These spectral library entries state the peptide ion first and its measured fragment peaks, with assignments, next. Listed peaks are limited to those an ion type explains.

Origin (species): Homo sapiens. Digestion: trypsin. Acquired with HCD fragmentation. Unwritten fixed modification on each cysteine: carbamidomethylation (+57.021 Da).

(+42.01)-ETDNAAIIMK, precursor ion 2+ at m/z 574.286
129.103	1000 "y1-H2O"
130.087	728 "y1-NH3"
144.066	81 "a1"
147.113	885 "y1"
260.144	151 "y2-H2O"
273.108	149 "b2"
278.154	868 "y2"
370.207	93 "internal NAAI"
372.153	136 "internal DNAA"
391.238	332 "y3"
504.321	139 "y4"
644.254	413 "b6"
646.391	99 "y6"
757.338	745 "b7"
760.434	150 "y7"
858.447	84 "y8-NH3"
Match confidence: 99%

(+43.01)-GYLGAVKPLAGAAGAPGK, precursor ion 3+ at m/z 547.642
129.066	27 "internal GA"
129.102	503 "y1-H2O"
136.076	1000 "immonium Y"
147.113	68 "y1"
183.149	30 "internal PL-CO"
204.134	24 "y2"
211.144	13 "internal PL"
228.134	41 "internal GAV"
228.170	84 "internal VK"
236.103	79 "a2"
242.150	30 "internal LGA"
250.645	12 "y6++"
264.098	558 "b2"
282.180	13 "internal PLA"
301.187	395 "y3"
341.219	24 "internal LGAV"
349.187	76 "a3"
372.223	33 "y4"
377.181	127 "b3"
429.245	135 "y5"
434.202	129 "b4"
455.261	81 "y11++"
500.282	133 "y6"
505.239	91 "b5"
519.308	125 "y12++"
568.843	23 "y13++"
571.320	23 "y7"
604.366	25 "y14++"
628.342	111 "y8"
632.872	547 "y15++"
689.412	136 "y16++"
699.376	79 "y9"
812.461	27 "y10"
909.514	441 "y11"
1037.601	23 "y12"
Match confidence: 99%